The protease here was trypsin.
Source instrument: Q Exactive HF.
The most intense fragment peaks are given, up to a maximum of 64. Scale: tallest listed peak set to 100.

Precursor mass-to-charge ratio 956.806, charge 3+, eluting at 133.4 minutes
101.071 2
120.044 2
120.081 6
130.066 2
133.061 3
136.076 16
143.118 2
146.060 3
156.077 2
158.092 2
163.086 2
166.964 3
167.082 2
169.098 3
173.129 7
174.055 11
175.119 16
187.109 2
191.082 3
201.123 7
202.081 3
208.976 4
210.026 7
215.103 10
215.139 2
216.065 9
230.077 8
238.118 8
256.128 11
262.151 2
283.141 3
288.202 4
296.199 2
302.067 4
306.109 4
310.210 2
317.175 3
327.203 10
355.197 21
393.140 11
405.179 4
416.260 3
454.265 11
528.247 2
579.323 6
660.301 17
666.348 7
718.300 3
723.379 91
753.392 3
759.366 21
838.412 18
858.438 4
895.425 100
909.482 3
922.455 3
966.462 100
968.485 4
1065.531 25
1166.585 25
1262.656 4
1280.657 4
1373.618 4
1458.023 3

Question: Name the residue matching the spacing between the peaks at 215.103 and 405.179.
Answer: That is a gap of 190.076, so it matches tryptophan (W) with oxidation to kynurenine (residue mass 190.074).

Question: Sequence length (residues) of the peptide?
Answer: Residues: 29.

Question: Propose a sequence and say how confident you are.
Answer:
#1 VDW[+3.9949]PSAVVEGGSSGSGLLTVAGDGSYQLR, highly likely

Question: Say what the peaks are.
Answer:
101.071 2 imm. Q
120.044 2 none
120.081 6 none
130.066 2 none
133.061 3 none
136.076 16 imm. Y
143.118 2 none
146.060 3 none
156.077 2 none
158.092 2 y1-NH3
163.086 2 none
166.964 3 none
167.082 2 none
169.098 3 none
173.129 7 internal-TV-CO
174.055 11 none
175.119 16 y1
187.109 2 a2
191.082 3 none
201.123 7 internal-TV
202.081 3 internal-GGS
208.976 4 none
210.026 7 none
215.103 10 b2
215.139 2 internal-LT
216.065 9 none
230.077 8 internal-GDG
238.118 8 internal-PSA-H2O
256.128 11 internal-PSA
262.151 2 none
283.141 3 none
288.202 4 y2
296.199 2 none
302.067 4 none
306.109 4 internal-DW[+3.9949]
310.210 2 none
317.175 3 none
327.203 10 none
355.197 21 internal-PSAV
393.140 11 none
405.179 4 b3
416.260 3 y3
454.265 11 internal-PSAVV
528.247 2 none
579.323 6 y4
660.301 17 b6
666.348 7 y5
718.300 3 none
723.379 91 y6
753.392 3 none
759.366 21 b7
838.412 18 y7
858.438 4 b8
895.425 100 y8
909.482 3 none
922.455 3 none
966.462 100 y9
968.485 4 none
1065.531 25 y10
1166.585 25 y11
1262.656 4 y12-NH3
1280.657 4 none
1373.618 4 none
1458.023 3 none